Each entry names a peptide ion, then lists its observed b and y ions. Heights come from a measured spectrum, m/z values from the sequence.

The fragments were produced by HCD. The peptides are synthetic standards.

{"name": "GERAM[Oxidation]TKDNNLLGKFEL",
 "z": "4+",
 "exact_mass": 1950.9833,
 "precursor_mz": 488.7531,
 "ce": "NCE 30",
 "ms2": [[132.102, 17, "y1"], [187.071, 3, "b2"], [261.145, 1, "y2"], [281.126, 3, "b5++"], [343.172, 7, "b3"], [353.710, 5, "y6++"], [378.505, 5, "b10+++"], [395.697, 1, "b7++"], [408.213, 9, "y3"], [414.210, 3, "b4"], [453.211, 5, "b8++"], [510.232, 26, "b9++"], [561.245, 11, "b5"], [567.254, 100, "b10++"], [593.329, 83, "y5"], [607.637, 4, "b16+++"], [623.796, 17, "b11++"], [662.293, 12, "b6"], [706.413, 48, "y6"], [708.849, 3, "b13++"], [790.388, 3, "b7"], [905.415, 2, "b8"]]}

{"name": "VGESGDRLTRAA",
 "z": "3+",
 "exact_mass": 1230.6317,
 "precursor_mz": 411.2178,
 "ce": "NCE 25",
 "ms2": [[157.097, 3, "b2"], [161.092, 1, "y2"], [286.140, 1, "b3"], [317.193, 1, "y3"], [344.217, 2, "y6++"], [401.730, 1, "y7++"], [418.241, 1, "y4"], [430.241, 2, "y8++"], [458.230, 1, "b9++"], [473.757, 12, "y9++"], [538.278, 18, "y10++"], [566.789, 100, "y11++"]]}

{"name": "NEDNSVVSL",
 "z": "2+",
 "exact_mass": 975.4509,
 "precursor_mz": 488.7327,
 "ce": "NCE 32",
 "ms2": [[132.102, 70, "y1"], [219.134, 100, "y2"], [244.093, 16, "b2"], [318.202, 4, "y3"], [359.120, 9, "b3"], [473.163, 11, "b4"], [560.195, 26, "b5"], [659.263, 9, "b6"]]}

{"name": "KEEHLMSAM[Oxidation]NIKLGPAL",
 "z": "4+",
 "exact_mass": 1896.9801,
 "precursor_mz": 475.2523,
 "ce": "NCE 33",
 "ms2": [[132.102, 100, "y1"], [203.139, 21, "y2"], [258.145, 3, "b2"], [262.627, 4, "b4++"], [300.192, 4, "y3"], [319.169, 12, "b5++"], [357.213, 3, "y4"], [384.689, 11, "b6++"], [387.187, 3, "b3"], [428.205, 11, "b7++"], [463.724, 19, "b8++"], [470.297, 2, "y5"], [514.599, 2, "b13+++"], [524.246, 26, "b4"], [533.606, 23, "b14+++"], [537.241, 24, "b9++"], [547.621, 1, "y15+++"], [565.816, 1, "y11++"], [565.957, 1, "b15+++"], [589.636, 1, "b16+++"], [594.263, 31, "b10++"], [598.392, 14, "y6"], [637.330, 25, "b5"], [650.805, 18, "b11++"], [714.852, 1, "b12++"], [756.407, 2, "y14++"], [768.371, 10, "b6"], [771.394, 1, "b13++"], [799.905, 8, "b14++"], [855.403, 4, "b7"], [926.440, 5, "b8"], [1073.475, 2, "b9"], [1187.518, 3, "b10"], [1300.602, 2, "b11"]]}

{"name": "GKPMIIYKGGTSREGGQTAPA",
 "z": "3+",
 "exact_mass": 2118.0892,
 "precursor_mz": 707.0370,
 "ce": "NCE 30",
 "ms2": [[186.124, 16, "b2"], [187.108, 100, "y2"], [258.145, 4, "y3"], [414.217, 1, "b4"], [527.301, 3, "b5"], [640.385, 3, "b6"], [788.419, 4, "b15++"], [796.905, 2, "y16++"], [803.448, 3, "b7"], [816.930, 3, "b16++"], [853.447, 3, "y17++"], [880.959, 2, "b17++"], [918.967, 2, "y18++"], [931.483, 9, "b18++"], [967.002, 31, "b19++"], [967.494, 44, "y19++"], [988.565, 1, "b9"], [1131.539, 2, "y12"], [1188.560, 3, "y13"]]}